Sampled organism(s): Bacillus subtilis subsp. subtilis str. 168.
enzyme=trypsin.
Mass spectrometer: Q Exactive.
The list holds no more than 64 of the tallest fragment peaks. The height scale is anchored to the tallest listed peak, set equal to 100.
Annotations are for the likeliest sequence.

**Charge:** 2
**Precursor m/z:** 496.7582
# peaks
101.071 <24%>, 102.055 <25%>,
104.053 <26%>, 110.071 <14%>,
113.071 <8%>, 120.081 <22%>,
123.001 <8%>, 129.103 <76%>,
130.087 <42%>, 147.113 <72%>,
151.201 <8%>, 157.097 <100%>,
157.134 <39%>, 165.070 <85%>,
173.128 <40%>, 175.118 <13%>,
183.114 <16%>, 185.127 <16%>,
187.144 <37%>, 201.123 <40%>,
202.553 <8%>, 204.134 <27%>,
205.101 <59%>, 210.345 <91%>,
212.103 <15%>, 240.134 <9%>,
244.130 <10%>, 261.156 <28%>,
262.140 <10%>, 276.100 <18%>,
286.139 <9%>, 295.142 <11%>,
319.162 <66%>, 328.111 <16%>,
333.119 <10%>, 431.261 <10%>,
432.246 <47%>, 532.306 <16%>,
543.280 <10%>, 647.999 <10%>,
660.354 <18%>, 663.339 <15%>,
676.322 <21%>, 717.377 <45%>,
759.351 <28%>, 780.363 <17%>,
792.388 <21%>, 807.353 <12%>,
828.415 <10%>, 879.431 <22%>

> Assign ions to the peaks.
147.113 -> y1 +K, 261.156 -> y2 +N, 431.261 -> y4 +GL, 532.306 -> y5 +T, 663.339 -> y6 +M, 792.388 -> y7 +E, 879.431 -> y8 +S, 201.123 -> b2 +LS, 129.103 -> y1-H2O, 130.087 -> y1-NH3, 244.130 -> y2-NH3, 183.114 -> b2-H2O, 173.128 -> a2, 102.055 -> immonium E, 104.053 -> immonium M

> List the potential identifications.
LSEMTGLNK
P(correct): 99%
Alternative assignments: none